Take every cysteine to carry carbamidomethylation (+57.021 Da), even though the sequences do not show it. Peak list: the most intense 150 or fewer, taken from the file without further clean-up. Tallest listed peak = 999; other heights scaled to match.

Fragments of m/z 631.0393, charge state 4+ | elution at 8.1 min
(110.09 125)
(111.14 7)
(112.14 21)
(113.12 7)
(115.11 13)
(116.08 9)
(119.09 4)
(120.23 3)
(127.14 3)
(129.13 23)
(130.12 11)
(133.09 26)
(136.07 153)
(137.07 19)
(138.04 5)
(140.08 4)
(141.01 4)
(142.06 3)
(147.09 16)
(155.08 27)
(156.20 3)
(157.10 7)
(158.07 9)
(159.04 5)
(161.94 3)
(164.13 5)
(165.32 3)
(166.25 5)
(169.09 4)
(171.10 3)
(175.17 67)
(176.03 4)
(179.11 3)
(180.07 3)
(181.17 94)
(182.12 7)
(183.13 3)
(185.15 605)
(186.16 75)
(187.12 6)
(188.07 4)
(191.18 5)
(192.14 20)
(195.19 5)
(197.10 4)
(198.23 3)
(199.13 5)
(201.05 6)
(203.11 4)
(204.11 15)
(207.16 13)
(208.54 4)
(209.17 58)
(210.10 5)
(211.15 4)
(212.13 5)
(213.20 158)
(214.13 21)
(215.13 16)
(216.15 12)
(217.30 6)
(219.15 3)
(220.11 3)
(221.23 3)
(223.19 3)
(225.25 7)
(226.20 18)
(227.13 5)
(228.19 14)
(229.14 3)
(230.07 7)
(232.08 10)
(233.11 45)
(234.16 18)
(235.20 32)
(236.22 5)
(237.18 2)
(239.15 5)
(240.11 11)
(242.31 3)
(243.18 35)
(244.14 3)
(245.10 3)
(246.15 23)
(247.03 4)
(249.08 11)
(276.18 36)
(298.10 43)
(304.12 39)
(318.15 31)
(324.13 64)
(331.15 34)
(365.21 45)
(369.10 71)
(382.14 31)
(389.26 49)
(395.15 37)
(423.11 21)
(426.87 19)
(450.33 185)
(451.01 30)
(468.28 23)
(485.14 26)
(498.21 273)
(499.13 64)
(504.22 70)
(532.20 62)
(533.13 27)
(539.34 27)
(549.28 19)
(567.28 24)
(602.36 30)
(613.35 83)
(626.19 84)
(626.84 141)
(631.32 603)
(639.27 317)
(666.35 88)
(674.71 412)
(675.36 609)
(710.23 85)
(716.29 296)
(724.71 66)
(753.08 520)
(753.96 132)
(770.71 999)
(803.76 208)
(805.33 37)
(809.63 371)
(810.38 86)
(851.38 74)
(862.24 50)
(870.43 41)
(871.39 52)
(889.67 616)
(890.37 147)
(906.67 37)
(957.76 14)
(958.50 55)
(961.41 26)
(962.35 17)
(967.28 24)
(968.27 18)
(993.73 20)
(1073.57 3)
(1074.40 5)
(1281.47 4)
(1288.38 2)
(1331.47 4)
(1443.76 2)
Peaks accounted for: 175.17 -> y1 +R | 498.21 -> y3 +YC | 613.35 -> y4 +D | 710.23 -> y5 +P | 870.43 -> y6 +C | 967.28 -> y7 +P | 626.19 -> y10 2+ +GAR | 674.71 -> y11 2+ +P | 450.33 -> y11 3+ | 753.08 -> y13 2+ +GV | 809.63 -> y14 2+ +L | 889.67 -> y15 2+ +C | 639.27 -> y16 3+ +H | 993.73 -> y17 2+ +A | 770.71 -> y19 3+ +YC | 803.76 -> y20 3+ +V | 213.20 -> b2 +LV | 906.67 -> b16 2+ | 318.15 -> y2-NH3 | 185.15 -> a2 | 716.29 -> y18 3+ or a6 | 110.09 -> immonium H | 136.07 -> immonium Y | 499.13 -> y3 M+1 | 968.27 -> y7 M+1
Call: LVYCAHCLGVPGARPCPDYCR
Estimated confidence: 0.99
Modified residues: only the fixed ones
Molecular formula: C107H165N33O30S4
Calculated monoisotopic mass: 2520.1283 Da
Mass error: -0.1 ppm
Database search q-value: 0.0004
Precursor neutral mass: 2520.128 Da
Order not fixed by the main ion series: Y3-C4, G9-V10, G12-R14, Y19-C20

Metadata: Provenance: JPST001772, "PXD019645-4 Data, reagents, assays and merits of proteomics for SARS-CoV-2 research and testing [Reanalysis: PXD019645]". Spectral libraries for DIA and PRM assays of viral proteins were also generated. The protease here was trypsin. Measured on Orbitrap Fusion Lumos. Expect fragment mass errors of up to 0.5 m/z.